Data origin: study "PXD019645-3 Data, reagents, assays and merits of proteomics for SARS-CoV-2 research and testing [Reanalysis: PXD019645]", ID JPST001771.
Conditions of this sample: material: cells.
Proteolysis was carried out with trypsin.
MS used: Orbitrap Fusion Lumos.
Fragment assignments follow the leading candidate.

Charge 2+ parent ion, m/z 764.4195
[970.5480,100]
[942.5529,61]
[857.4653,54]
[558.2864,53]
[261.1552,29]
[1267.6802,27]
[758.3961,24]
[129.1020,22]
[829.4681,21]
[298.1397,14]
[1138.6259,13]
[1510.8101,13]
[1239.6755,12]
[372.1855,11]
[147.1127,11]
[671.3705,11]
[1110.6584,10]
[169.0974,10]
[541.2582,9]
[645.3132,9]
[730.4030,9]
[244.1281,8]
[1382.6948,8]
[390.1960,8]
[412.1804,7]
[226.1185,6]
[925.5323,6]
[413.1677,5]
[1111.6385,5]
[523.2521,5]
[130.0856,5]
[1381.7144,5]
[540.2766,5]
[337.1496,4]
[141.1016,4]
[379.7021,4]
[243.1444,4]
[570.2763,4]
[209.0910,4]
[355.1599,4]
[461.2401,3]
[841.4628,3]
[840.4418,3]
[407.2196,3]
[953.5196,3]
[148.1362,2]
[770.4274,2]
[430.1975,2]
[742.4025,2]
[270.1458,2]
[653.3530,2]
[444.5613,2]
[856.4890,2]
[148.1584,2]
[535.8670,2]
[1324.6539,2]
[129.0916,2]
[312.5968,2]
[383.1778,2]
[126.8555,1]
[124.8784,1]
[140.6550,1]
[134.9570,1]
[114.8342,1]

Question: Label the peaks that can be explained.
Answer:
147.1127 → y1
261.1552 → y2
390.1960 → y3
558.2864 → y5
671.3705 → y6
645.3132 → b6
758.3961 → b7
379.7021 → b7^2+
857.4653 → b8
970.5480 → b9
1267.6802 → b12
1381.7144 → b13
129.1020 → y1-18
130.0856 → y1-17
243.1444 → y2-18
244.1281 → y2-17
372.1855 → y3-18
540.2766 → y5-18
541.2582 → y5-17
840.4418 → b8-17
953.5196 → b9-17
730.4030 → a7
829.4681 → a8
942.5529 → a9
141.1016 → PA-28 internal
169.0974 → PA internal
298.1397 → PAE internal
412.1804 → PAEN internal

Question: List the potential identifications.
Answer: RAGVTC[+57.0215]IVLPAENK (firm)

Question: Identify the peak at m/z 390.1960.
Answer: The identity of the m/z 390.1960 peak is y3: the last 3 residues (ENK), charge 1+.

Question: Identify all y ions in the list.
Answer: y1, y2, y3, y5 and y6.

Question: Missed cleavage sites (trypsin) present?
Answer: 1 (after R1).